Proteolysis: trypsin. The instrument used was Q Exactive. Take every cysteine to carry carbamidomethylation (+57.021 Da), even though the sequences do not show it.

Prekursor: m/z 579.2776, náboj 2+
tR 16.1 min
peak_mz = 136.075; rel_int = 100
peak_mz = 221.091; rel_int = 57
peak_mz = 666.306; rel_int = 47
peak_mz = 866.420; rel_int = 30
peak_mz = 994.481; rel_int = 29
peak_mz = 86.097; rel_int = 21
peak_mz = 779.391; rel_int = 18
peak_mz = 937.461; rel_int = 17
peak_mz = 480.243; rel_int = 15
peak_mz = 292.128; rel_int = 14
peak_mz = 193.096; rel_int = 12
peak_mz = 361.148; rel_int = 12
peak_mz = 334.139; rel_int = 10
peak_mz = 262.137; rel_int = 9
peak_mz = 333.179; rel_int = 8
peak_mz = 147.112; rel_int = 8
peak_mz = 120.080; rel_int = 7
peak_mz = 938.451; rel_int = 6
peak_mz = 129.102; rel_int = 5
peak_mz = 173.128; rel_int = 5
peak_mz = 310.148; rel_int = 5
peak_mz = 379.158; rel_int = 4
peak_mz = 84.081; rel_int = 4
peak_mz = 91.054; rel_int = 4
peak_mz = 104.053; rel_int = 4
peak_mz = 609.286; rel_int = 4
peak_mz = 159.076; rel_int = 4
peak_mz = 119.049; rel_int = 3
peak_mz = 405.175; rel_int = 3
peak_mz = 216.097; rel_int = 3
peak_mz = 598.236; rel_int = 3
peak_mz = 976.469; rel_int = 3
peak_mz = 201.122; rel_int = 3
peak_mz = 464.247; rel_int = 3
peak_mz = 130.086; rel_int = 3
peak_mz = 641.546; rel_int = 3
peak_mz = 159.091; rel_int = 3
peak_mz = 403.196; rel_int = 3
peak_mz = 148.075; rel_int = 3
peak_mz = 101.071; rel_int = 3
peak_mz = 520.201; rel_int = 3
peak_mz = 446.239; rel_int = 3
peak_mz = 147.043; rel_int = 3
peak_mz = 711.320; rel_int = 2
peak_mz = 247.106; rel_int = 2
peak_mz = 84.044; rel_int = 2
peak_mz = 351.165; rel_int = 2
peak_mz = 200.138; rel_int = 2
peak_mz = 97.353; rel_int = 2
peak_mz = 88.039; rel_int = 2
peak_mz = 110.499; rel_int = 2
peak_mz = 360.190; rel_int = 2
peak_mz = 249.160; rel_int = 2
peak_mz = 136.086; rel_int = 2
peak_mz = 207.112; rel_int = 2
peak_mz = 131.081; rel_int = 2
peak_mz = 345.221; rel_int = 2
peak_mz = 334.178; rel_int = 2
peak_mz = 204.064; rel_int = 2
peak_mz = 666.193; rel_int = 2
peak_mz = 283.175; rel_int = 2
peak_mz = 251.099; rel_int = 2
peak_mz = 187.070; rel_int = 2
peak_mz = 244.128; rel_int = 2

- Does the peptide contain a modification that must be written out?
  No, nothing to report.

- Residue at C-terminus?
  K, that is, lysine.

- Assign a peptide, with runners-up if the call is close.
  YGASIGEFADK
Est. probability: 0.99

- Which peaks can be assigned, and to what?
  Y immonium at 136.075 | b2 at 221.091 | y6 at 666.306 | y8 at 866.420 | y10 at 994.481 | L/I immonium at 86.097 | y7 at 779.391 | y9 at 937.461 | y4 at 480.243 | b3 at 292.128 | a2 at 193.096 | b4-H2O at 361.148 | internal GEF at 334.139 | y2 at 262.137 | y3 at 333.179 | y1 at 147.112 | F immonium at 120.080 | y1-H2O at 129.102 | internal SI-CO at 173.128 | b4 at 379.158 | K-NH3 immonium at 84.081 | y5 at 609.286 | internal AS at 159.076 | internal GEFA at 405.175 | internal GAS at 216.097 | y10-H2O at 976.469 | internal SI at 201.122 | y1-NH3 at 130.086 | E-H2O immonium at 84.044 | a4 at 351.165 | D immonium at 88.039 | internal AS-CO at 131.081 | internal GE at 187.070 | y2-H2O at 244.128

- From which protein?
  ATP synthase subunit b (LOC100688796, A0A8P0NKX4), residues 135 to 145 (shared; other genes: 2).